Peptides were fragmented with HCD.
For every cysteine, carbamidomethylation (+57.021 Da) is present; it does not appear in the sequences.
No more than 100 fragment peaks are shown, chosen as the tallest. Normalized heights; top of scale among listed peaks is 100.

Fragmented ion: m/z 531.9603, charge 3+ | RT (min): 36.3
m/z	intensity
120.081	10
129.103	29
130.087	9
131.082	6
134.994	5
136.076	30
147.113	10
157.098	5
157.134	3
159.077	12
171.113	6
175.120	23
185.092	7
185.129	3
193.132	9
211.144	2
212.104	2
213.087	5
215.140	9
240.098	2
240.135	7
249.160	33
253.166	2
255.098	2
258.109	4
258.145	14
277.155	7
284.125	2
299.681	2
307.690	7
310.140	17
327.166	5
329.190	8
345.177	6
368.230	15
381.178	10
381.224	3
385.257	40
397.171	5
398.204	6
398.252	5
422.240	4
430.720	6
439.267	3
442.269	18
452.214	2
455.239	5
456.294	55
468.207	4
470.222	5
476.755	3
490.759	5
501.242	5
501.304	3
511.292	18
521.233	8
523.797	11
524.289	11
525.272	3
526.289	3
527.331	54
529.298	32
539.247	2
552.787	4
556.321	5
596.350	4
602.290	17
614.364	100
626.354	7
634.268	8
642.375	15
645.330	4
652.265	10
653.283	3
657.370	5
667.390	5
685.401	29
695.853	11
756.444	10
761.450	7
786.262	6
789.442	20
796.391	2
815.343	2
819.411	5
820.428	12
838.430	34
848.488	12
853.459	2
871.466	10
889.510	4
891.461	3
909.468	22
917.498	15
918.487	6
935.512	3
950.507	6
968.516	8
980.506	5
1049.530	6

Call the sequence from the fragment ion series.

The precursor m/z of 531.9603 at charge 3+ translates to a neutral mass of 1592.859 Da.

The y-ion series, read from the C-terminus, with a start of 19.018 (water plus a proton):
y1 175.120: +156.102 = R
y3 385.257: +210.137 = a gap that fits L/I + P (order open)
y4 456.294: +71.037 = A
y5 527.331: +71.037 = A
y6 614.364: +87.033 = S
y7 685.401: +71.037 = A
y8 756.444: +71.043 = A
y9 871.466: +115.022 = D
y10 968.516: +97.050 = P
Beyond the last y ion, up to the whole peptide (MH+): 625.35 = residues not identified by this step

Reading from the N-terminal end, the b series starts at a proton (1.007):
b2 258.145: +257.138 = a gap that fits E + K, or R + T (order open)
b4 442.269: +184.124 = a gap that fits A + L/I (order open)
b5 529.298: +87.029 = S
b6 626.354: +97.056 = P
b8 838.430: +212.076 = a gap that fits D + P (order open)
b9 909.468: +71.038 = A
b10 980.506: +71.038 = A

Combined: [257.138][184.124]SPPDAASAA[210.137]R. These steps give only the mass of each gap.

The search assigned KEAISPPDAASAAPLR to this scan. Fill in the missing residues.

- KE: calculated 257.138, observed 257.138
- AI: calculated 184.121, observed 184.124
- PL: calculated 210.137, observed 210.137
Calculated mass 1592.852 Da; observed 1592.859 Da.

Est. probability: 99%
Annotation: y1 = 175.120, y3 = 385.257, y3(2+) = 193.132, y4 = 456.294, y5 = 527.331, y6 = 614.364, y6(2+) = 307.690, y7 = 685.401, y8 = 756.444, y9 = 871.466, y10 = 968.516, b2 = 258.145, b4 = 442.269, b5 = 529.298, b6 = 626.354, b8 = 838.430, b9 = 909.468, b9(2+) = 455.239, b10 = 980.506, b10(2+) = 490.759, y3-17 = 368.230, y4-17 = 439.267, y6-18 = 596.350, y7-18 = 667.390, y9-18 = 853.459, y10-18 = 950.507, y11-18(2+) = 524.289, b2-18 = 240.135, b5-18 = 511.292, b8-18 = 820.428, b9-18 = 891.461, b11-18 = 1049.530, b11-18(2+) = 525.272, b14-17(2+) = 645.330, a5 = 501.304, parent-17(3+) = 526.289, internal AS-28 = 131.082, internal SP-28 = 157.098, internal AI-28 = 157.134, internal AS = 159.077, internal SP = 185.092, internal AI = 185.129, internal PL = 211.144, internal PD = 213.087, internal DAA = 258.109, internal PDA = 284.125, internal PPD = 310.140, internal SAAP = 327.166, internal PPDA = 381.178, internal SPPD = 397.171, internal PPDAA = 452.214, internal PPDAAS = 539.247